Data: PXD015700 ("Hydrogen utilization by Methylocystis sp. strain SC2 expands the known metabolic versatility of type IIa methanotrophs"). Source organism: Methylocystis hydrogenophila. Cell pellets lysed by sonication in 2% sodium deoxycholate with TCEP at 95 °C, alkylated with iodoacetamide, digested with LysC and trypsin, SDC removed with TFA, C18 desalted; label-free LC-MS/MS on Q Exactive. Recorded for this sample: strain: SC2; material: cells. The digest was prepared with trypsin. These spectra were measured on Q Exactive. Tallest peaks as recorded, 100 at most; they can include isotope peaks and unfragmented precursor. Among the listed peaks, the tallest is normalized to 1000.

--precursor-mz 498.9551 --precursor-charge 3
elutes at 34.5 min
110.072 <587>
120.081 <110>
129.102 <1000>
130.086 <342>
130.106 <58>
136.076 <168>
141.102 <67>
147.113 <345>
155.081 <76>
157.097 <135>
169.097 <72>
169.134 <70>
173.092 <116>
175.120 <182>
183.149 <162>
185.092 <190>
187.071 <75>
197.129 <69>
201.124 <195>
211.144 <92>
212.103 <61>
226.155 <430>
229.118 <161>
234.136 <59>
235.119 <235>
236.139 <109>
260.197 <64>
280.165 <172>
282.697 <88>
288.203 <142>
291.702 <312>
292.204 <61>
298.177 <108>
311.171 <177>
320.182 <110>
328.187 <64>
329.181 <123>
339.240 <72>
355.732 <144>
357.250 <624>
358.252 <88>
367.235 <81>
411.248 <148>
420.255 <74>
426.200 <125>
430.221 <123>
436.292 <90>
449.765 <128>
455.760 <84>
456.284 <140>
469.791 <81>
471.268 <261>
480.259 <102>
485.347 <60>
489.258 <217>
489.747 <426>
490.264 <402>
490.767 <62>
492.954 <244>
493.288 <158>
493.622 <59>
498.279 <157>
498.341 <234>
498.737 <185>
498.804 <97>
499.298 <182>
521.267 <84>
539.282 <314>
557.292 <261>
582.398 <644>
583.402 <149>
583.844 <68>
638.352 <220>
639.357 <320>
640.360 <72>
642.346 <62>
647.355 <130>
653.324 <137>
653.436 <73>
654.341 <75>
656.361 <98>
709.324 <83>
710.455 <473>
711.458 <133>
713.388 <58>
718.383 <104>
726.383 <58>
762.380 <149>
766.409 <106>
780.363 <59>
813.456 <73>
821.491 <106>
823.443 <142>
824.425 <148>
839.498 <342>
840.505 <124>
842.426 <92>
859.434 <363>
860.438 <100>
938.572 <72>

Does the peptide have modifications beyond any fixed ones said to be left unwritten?
No, there is none to report.

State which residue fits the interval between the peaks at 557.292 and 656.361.
Observed difference: 99.069. Matching residue: valine (V). Residue mass: 99.068.

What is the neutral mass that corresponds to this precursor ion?
1493.843 Da, i.e. (m/z − 1.00728) × 3.

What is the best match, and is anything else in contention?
{"EAKDLVEGAPKPIK": 0.99}

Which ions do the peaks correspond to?
147.11 → y1
260.20 → y2
357.25 → y3
485.35 → y4
582.40 → y5
291.70 → y5++
653.44 → y6
710.46 → y7
355.73 → y7++
839.50 → y8
420.26 → y8++
938.57 → y9
469.79 → y9++
583.84 → y11++
329.18 → b3
557.29 → b5
656.36 → b6
842.43 → b8
129.10 → y1-H2O
130.09 → y1-NH3
339.24 → y3-H2O
821.49 → y8-H2O
411.25 → y8-H2O++
311.17 → b3-H2O
426.20 → b4-H2O
539.28 → b5-H2O
638.35 → b6-H2O
173.09 → a2
492.95 → precursor-H2O+++
328.19 → internal-DLV
436.29 → internal-PKPI
456.28 → internal-KDLV
130.11 → y1-H2O isotope
292.20 → y5++ isotope
358.25 → y3 isotope
493.29 → precursor-H2O+++ isotope
493.62 → precursor-H2O+++ 2nd isotope
583.40 → y5 isotope
711.46 → y7 isotope
840.51 → y8 isotope

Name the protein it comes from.
Large ribosomal subunit protein bL12 (rplL, A0A3G8M2Y0, Methylocystis rosea), residues 87 to 100.

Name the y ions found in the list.
y1, y2, y3, y4, y5, y6, y7, y8, y9 and y11.